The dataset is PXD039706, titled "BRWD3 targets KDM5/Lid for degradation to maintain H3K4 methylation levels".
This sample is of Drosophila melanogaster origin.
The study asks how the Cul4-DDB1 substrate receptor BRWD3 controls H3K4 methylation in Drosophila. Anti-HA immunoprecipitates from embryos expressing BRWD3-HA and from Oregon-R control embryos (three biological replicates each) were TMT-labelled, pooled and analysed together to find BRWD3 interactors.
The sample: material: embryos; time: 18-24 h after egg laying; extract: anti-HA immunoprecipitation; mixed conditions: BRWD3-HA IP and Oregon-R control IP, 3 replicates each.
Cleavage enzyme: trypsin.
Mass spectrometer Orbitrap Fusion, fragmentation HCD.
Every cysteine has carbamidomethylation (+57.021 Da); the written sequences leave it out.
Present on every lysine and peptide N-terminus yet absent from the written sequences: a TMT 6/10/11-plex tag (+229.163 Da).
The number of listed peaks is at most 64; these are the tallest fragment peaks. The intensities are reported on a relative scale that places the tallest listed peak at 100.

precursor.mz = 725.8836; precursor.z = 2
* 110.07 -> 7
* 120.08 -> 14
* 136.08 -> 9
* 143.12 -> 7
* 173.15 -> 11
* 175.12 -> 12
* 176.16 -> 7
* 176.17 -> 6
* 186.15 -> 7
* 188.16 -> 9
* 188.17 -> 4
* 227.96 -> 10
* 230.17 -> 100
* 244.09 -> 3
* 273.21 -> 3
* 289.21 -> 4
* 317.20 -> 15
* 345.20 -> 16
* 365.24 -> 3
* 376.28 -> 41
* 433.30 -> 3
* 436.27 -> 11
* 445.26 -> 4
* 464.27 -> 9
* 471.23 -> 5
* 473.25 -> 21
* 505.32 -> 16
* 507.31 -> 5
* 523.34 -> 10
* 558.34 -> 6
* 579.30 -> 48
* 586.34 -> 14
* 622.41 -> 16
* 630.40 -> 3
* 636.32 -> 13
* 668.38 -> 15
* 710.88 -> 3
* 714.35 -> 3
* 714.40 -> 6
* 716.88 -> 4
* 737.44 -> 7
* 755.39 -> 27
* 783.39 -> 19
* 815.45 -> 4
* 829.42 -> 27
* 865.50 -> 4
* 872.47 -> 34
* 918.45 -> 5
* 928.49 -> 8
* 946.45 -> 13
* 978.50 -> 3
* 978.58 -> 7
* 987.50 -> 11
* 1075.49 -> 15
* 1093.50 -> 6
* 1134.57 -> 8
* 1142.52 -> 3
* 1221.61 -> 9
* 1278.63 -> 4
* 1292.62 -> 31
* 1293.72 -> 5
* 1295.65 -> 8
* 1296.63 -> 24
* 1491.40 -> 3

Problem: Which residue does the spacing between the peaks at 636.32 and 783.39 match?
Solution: The interval measures 147.07 and matches phenylalanine (F), residue mass 147.07.

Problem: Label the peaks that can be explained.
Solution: F immonium = 120.08 | Y immonium = 136.08 | tag ion = 230.17 | a1 = 289.21 | b1 = 317.20 | y1 = 376.28 | a2 = 436.27 | b2 = 464.27 | y2 = 505.32 | b3 = 579.30 | b4 = 636.32 | y3 = 668.38 | precursor-H2O++ = 716.88 | a5 = 755.39 | b5 = 783.39 | y4 = 815.45 | y5 = 872.47 | a6 = 918.45 | b6 = 946.45 | y6 = 987.50 | b7 = 1075.49 | y7 = 1134.57

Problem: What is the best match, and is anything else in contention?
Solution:
  SFDGFYEK	near certain

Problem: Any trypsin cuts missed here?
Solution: None present.